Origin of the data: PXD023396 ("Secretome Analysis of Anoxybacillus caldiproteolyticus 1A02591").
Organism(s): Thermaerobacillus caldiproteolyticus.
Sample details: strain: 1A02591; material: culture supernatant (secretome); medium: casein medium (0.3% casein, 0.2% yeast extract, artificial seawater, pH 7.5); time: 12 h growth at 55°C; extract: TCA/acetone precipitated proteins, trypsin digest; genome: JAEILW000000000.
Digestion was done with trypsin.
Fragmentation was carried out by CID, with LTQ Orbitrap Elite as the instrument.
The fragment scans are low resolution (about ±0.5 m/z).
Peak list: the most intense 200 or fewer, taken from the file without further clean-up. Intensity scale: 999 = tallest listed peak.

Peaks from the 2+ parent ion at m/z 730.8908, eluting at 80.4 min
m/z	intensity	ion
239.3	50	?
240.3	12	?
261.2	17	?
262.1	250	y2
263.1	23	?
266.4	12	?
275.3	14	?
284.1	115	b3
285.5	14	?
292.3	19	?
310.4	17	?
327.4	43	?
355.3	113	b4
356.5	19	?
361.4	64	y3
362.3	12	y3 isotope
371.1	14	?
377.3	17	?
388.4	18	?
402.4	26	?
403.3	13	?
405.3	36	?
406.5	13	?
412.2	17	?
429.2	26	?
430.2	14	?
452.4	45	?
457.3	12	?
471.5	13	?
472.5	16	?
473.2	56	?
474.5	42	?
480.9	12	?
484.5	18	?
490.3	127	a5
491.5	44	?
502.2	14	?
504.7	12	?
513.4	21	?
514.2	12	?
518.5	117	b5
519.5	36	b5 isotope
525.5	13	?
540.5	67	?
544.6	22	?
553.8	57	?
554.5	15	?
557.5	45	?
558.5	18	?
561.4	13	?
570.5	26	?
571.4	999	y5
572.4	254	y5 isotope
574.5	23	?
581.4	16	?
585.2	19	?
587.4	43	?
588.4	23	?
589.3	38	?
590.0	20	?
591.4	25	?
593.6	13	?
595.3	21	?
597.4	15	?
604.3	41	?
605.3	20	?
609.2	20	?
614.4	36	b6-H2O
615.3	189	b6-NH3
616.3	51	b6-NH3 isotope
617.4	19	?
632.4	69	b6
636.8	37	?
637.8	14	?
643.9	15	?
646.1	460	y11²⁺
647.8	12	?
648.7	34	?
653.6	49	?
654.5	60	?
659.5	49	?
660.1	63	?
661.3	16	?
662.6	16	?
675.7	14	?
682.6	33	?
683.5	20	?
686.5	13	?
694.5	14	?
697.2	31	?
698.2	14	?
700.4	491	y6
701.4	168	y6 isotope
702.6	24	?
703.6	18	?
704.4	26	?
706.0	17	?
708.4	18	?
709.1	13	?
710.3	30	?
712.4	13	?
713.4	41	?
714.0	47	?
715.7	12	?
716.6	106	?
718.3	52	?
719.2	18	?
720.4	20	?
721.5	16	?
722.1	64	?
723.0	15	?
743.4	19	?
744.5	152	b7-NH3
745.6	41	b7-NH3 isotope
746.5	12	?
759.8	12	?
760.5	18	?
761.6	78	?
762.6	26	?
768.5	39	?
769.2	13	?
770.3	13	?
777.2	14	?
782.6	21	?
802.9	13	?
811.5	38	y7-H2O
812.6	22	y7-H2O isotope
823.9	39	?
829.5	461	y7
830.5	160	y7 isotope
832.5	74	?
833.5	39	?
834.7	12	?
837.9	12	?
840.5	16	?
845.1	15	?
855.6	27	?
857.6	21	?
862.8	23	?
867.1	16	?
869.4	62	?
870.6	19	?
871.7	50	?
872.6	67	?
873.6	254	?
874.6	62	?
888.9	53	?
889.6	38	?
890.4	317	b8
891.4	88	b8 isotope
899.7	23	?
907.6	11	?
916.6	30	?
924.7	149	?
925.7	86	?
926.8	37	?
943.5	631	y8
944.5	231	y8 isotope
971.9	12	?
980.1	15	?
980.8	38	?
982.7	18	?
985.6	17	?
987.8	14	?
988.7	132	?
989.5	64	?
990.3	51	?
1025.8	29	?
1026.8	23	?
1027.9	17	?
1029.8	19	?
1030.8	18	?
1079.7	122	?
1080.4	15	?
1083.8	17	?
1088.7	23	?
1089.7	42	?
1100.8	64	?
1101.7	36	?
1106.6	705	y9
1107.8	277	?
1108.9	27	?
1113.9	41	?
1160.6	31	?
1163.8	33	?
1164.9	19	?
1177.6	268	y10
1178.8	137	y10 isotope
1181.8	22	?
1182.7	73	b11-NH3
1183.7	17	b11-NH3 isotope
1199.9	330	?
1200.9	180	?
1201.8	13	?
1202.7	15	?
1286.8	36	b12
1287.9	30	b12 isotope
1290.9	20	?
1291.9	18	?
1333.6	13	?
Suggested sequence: GILAYNEEPLVSR
Estimated probability: 0.99
Mods: none | Precursor error: -0.0 ppm | Bond coverage: 10 of 12 | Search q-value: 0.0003 | Source protein: Glyceraldehyde-3-phosphate dehydrogenase (HNR31_002517, A0A7V9Z7Y0) | Species: Thermaerobacillus caldiproteolyticus | Neutral mass: 1459.767 Da | Stretches of unproven order: G1-I2, P9-L10